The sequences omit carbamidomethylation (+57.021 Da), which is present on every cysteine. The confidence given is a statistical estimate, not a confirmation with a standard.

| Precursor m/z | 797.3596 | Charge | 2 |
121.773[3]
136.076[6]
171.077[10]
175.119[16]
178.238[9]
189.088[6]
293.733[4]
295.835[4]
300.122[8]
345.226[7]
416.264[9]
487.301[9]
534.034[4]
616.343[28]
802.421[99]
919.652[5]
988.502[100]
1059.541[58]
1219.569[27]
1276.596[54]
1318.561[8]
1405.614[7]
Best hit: STEGCAWWEAAGLR, 99%
Mods: only the fixed ones
Molecular formula: C69H100N20O22S
Theoretical neutral mass: 1592.7042 Da
Precursor error: +0.3 ppm
Organism: Trichoplusia ni
Order taken from the database: S1-T2, G12-L13
Fragment annotation: {"b2-H2O": 171.08, "y1": 175.12, "b2": 189.09, "b3-H2O": 300.12, "y3": 345.23, "y4": 416.26, "y5": 487.30, "y6": 616.34, "y7": 802.42, "y8": 988.50, "y9": 1059.54, "y10": 1219.57, "y11": 1276.60}

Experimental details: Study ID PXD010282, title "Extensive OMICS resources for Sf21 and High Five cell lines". The study's record names Spodoptera frugiperda and Trichoplusia ni. Conditions of this sample: strain: High Five; material: cells; extract: tryptic peptides, high pH reversed-phase prefractionated; method: MaxQuant Andromeda peak list, HCD FTMS. Digestion: trypsin. These are deconvoluted peaks, so an ion of higher charge, the precursor included, can appear at its 1+ m/z.